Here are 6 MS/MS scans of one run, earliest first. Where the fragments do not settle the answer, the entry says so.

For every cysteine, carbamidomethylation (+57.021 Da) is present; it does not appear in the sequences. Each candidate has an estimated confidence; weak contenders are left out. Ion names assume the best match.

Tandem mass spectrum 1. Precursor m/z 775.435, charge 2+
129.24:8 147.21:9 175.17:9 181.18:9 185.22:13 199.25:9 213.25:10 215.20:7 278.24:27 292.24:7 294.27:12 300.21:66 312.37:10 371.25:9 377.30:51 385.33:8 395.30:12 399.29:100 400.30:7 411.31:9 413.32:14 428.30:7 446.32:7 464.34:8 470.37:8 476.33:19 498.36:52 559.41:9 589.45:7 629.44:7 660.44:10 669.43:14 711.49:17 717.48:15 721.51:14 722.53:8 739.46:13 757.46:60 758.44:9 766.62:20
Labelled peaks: no ion series assigned
Best candidate: no peptide assigned

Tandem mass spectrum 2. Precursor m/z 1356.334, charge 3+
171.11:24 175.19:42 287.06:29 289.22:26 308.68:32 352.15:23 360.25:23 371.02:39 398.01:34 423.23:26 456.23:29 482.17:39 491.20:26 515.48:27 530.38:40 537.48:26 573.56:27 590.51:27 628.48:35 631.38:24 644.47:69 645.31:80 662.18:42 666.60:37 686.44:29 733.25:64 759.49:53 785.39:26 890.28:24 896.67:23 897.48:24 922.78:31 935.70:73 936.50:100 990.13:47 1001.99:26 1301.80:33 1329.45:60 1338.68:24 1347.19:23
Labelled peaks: no ion series assigned
Best candidate: no reliable match

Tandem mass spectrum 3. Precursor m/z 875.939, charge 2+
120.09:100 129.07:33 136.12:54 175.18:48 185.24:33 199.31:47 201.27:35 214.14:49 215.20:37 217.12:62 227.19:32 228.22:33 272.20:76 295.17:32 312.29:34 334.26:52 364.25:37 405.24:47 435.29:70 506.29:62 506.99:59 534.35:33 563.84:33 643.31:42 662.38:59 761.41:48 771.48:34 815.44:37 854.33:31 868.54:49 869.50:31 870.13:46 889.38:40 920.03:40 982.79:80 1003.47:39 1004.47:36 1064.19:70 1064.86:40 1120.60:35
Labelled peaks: no ion series assigned
Best candidate: unidentified

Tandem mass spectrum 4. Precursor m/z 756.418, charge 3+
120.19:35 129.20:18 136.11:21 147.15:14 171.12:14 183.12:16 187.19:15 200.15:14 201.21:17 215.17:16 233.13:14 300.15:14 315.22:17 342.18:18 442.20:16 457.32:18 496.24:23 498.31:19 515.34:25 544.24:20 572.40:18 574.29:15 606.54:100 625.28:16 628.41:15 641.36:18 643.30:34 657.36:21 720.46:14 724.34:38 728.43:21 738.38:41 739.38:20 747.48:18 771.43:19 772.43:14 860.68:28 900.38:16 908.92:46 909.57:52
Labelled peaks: no ion series assigned
Best candidate: no peptide assigned

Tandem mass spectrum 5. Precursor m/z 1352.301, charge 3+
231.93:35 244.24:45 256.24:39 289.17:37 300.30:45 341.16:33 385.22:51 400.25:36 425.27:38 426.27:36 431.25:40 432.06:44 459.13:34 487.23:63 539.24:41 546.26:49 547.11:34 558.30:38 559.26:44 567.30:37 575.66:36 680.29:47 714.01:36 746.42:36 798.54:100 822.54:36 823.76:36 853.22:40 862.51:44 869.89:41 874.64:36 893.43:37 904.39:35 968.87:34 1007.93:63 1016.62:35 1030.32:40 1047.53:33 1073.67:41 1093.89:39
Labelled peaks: no ion series assigned
Best candidate: no reliable match

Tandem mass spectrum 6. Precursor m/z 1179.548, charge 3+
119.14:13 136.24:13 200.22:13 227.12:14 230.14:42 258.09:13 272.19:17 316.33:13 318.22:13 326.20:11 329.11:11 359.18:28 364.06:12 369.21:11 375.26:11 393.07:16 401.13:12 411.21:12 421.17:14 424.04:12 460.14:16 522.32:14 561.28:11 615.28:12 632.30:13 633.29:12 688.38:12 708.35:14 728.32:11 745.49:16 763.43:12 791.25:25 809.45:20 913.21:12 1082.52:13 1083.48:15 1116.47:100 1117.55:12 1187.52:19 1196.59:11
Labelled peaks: no ion series assigned
Best candidate: not identified

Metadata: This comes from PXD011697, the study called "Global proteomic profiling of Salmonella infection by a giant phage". This sample is of Salmonella phage SPN3US origin. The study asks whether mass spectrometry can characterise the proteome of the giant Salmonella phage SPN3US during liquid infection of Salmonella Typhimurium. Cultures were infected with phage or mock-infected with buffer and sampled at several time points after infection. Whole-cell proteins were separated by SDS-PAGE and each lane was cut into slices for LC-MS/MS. Sample details: material: cells; medium: M9CA medium with glucose. The digesting enzyme was trypsin. Spectrometer: Orbitrap Fusion Lumos. Fragment m/z values are accurate only to about 0.5.